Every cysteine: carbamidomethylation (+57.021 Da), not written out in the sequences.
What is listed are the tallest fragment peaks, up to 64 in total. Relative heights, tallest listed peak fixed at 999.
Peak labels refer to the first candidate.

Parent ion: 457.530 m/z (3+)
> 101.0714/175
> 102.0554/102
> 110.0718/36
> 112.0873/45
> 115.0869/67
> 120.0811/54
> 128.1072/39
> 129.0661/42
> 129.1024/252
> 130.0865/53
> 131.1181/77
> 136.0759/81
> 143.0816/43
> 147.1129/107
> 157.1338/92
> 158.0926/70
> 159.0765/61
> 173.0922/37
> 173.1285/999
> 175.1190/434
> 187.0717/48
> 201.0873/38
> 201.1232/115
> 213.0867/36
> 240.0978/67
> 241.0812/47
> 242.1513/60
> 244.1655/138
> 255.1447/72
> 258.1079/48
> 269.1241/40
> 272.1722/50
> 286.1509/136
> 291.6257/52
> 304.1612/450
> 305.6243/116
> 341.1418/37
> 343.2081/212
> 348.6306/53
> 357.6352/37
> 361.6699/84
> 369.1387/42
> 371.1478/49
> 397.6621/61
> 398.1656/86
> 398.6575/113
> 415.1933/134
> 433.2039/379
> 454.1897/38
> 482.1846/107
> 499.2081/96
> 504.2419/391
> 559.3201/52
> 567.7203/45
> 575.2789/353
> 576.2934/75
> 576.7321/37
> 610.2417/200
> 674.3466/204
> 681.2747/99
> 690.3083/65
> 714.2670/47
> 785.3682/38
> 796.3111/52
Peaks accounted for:
* 175.12 = y1
* 304.16 = y2
* 433.20 = y3
* 504.24 = y4
* 575.28 = y5
* 690.31 = y6
* 201.12 = b2
* 482.18 = b4
* 610.24 = b5
* 681.27 = b6
* 796.31 = b7
* 158.09 = y1-17
* 286.15 = y2-18
* 415.19 = y3-18
* 576.73 = y10-18^2+
* 173.13 = a2
* 454.19 = a4
* 115.09 = int(AA-28)
* 143.08 = int(AA)
* 159.08 = int(AD-28)
* 173.09 = int(AE-28)
* 187.07 = int(AD)
* 201.09 = int(AE)
* 242.15 = int(LQ)
* 258.11 = int(ADA)
* 101.07 = Q immonium
* 102.06 = E immonium
* 112.09 = R-17 immonium
Putative peptide: SLQEQADAAEER plus an aluminium ion in place of three protons (+23.958 Da), site not determined, 90%
Protein: Isoform 5 of Tropomyosin alpha-1 chain (TPM1, P09493-5); Position in protein: 16-27; Taxon: Homo sapiens; Neutral mass: 1369.568 Da

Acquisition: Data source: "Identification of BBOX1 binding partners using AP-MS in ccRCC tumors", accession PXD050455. The origin of the sample is Homo sapiens. Sample details: material: cell-derived xenograft tumor; extract: HA-agarose immunoprecipitate, tryptic digest. Proteins were subjected to digestion with trypsin. MS/MS on Q Exactive HF, fragmentation by HCD.